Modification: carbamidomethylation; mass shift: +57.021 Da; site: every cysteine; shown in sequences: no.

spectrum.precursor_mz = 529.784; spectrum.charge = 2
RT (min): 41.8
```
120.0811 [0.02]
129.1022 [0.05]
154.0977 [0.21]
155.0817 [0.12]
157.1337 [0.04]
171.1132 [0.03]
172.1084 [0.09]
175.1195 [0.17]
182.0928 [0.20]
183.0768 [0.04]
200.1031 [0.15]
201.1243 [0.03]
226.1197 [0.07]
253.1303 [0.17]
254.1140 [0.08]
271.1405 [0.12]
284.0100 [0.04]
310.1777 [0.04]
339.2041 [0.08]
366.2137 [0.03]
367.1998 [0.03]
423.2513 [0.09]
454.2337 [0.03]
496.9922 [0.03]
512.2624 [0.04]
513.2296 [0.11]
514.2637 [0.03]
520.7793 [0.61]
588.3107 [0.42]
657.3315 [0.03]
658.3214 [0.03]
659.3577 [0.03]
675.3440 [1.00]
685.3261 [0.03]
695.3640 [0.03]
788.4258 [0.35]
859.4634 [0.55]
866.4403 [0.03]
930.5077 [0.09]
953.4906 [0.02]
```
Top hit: QAALSGNLER
Estimated confidence: firm
Mods: none | Formula: C43H75N15O16 | Bond coverage: 6 of 9 | Protein match: Annexin A9 (ANXA9, O76027) | Protein positions: 96-105 | Organism: Homo sapiens | Observed mass: 1057.553 Da | Stretches of unproven order: G6-E9
Peak identities: y1+ (175.1195), y5+ (588.3107), y6+ (675.3440), y7+ (788.4258), y8+ (859.4634), y9+ (930.5077), b2+ (200.1031), b3+ (271.1405), y4-NH3+ (514.2637), y6-H2O+ (657.3315), y6-NH3+ (658.3214), b2-H2O+ (182.0928), b2-NH3+ (183.0768), b3-H2O+ (253.1303), b3-NH3+ (254.1140), b4-H2O+ (366.2137), b4-NH3+ (367.1998), b5-NH3+ (454.2337), b9-H2O+ (866.4403), a2+ (172.1084), precursor-H2O++ (520.7793), internal-LS (201.1243)

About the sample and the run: This sample is of Homo sapiens origin. Acquired with HCD fragmentation.